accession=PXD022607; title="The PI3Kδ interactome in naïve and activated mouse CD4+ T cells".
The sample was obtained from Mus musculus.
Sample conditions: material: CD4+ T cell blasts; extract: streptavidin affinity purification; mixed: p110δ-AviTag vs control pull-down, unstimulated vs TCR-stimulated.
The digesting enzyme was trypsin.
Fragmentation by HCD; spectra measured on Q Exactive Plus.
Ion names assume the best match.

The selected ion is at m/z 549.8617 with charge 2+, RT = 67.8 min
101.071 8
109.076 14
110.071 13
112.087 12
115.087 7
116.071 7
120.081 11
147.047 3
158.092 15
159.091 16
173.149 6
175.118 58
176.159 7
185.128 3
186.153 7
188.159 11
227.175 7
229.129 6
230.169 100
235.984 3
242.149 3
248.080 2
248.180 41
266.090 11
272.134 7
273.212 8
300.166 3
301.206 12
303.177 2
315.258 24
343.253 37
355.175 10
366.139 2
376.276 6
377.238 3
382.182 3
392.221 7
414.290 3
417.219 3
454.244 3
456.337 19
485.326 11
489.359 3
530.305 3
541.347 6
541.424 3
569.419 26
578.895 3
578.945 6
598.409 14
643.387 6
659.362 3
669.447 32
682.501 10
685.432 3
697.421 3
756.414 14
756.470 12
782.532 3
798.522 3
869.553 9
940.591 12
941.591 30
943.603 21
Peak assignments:
175.118 y1 +R
417.219 y3 +QN
530.305 y4 +L
643.387 y5 +L
756.470 y6 +L
343.253 b1 +[TMT6plex]-L
456.337 b2 +L
569.419 b3 +L
682.501 b4 +L
158.092 y1-NH3
272.134 y2-NH3
315.258 a1
541.424 a3
541.347 parent-NH3^2+
101.071 immonium Q
112.087 immonium R-NH3
230.169 tag ion
Call: [TMT6plex]-LLLLQNR (prob. 90%)
Error: -3.2 ppm; Bonds covered: 5 of 6; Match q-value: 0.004; Source protein: Zinc finger MYM-type protein 5 (Zmym5, Q3U2E2); Location: 391-397; Taxon: Mus musculus; Order taken from the database: Q5-N6